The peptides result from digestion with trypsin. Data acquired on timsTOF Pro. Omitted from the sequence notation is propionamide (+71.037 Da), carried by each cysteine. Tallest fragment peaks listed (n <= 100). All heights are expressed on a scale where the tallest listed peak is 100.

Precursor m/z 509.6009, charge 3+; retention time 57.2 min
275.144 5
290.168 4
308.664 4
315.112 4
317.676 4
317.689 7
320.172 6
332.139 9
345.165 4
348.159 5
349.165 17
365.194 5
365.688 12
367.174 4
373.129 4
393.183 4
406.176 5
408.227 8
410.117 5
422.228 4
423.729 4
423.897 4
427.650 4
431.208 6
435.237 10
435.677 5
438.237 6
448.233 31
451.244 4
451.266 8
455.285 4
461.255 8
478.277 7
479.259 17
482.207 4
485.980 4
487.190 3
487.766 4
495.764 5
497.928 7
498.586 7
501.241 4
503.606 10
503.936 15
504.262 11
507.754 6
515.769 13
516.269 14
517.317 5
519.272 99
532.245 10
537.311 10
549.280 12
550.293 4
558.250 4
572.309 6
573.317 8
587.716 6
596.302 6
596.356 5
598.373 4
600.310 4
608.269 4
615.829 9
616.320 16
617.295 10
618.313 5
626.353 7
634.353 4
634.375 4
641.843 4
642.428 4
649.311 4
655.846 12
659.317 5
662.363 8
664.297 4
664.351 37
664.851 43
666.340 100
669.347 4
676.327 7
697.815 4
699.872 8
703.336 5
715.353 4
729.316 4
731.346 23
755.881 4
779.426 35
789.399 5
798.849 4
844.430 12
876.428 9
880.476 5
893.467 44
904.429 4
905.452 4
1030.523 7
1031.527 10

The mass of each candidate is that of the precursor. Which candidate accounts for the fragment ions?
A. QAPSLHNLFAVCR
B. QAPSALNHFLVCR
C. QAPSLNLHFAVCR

QAPSLHNLFAVCR (A).

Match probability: 99%
Annotated peaks: 308.664 = b6-H2O^2 | 332.139 = y2-NH3 | 349.165 = y2 | 365.194 = int LHN | 365.688 = b7-H2O^2 | 422.228 = b8-H2O^2 | 431.208 = y3-NH3 | 435.237 = int PSLH | 448.233 = y3 | 478.277 = int LHNL | 479.259 = b5-H2O | 495.764 = b9-H2O^2 | 503.606 = precursor-H2O^3 | 503.936 = precursor-H2O^3 M+1 | 515.769 = y8^2 | 516.269 = y8^2 M+1 | 519.272 = y4 | 549.280 = int PSLHN | 572.309 = y9^2 | 615.829 = y10^2 | 616.320 = b6-H2O | 649.311 = y5-NH3 | 655.846 = y11-NH3^2 | 662.363 = int PSLHNL | 664.351 = y11^2 | 664.851 = y11^2 M+1 | 666.340 = y5 | 699.872 = y12^2 | 731.346 = b7-NH3 | 779.426 = y6 | 844.430 = b8-NH3 | 893.467 = y7 | 1030.523 = y8